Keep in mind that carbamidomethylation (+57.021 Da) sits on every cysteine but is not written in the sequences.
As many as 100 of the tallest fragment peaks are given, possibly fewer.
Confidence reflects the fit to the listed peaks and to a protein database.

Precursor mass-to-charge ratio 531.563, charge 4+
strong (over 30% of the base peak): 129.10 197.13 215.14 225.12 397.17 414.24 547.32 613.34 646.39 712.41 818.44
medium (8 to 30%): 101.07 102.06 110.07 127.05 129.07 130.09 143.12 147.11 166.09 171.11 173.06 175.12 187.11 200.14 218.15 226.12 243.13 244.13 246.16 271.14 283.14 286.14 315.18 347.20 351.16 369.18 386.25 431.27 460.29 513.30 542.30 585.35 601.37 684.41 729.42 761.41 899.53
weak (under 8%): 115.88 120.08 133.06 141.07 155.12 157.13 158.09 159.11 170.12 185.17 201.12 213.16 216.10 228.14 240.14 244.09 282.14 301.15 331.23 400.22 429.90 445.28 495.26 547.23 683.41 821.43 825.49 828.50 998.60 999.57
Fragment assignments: 147.11 [y(1)], 218.15 [y(2)], 331.23 [y(3)], 445.28 [y(4)], 601.37 [y(6)], 729.42 [y(7)], 828.50 [y(8)], 899.53 [y(9)], 998.60 [y(10)], 315.18 [b(3)], 158.09 [b(3)(2+)], 414.24 [b(4)], 542.30 [b(5)], 613.34 [b(6)], 712.41 [b(7)], 825.49 [b(8)], 129.10 [y(1)-H2O], 130.09 [y(1)-NH3], 200.14 [y(2)-H2O], 201.12 [y(2)-NH3], 386.25 [a(4)], 585.35 [a(6)], 684.41 [a(7)], 271.14 [internal-GVN], 286.14 [internal-LGD], 301.15 [internal-GDK], 400.22 [internal-TVQA], 101.07 [imm Q]
Candidates:
1) RGTVQAVLGDKVAVQGVNIAK [99%]
Mods: none; Formula: C92H163N29O28; Calculated monoisotopic mass: 2122.2222 Da; Matched intensity: 38%; Cleavages seen: 15 of 20; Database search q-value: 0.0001; Species: Cupriavidus necator; Precursor neutral mass: 2122.223 Da

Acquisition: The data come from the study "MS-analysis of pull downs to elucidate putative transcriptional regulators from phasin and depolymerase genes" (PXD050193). Material from Cupriavidus necator H16 was analysed. Sample conditions: strain: Re2058/pCB113 (derived from H16); material: promoter pull-down eluate from crude protein extract; medium: mineral salts medium with canola oil and urea; treatment: promoter DNA pull-down. Digestion of the proteins employed trypsin. Note that the instrument was Q Exactive HF. Where isotope peaks gave a fragment's charge, it was converted to its singly charged m/z.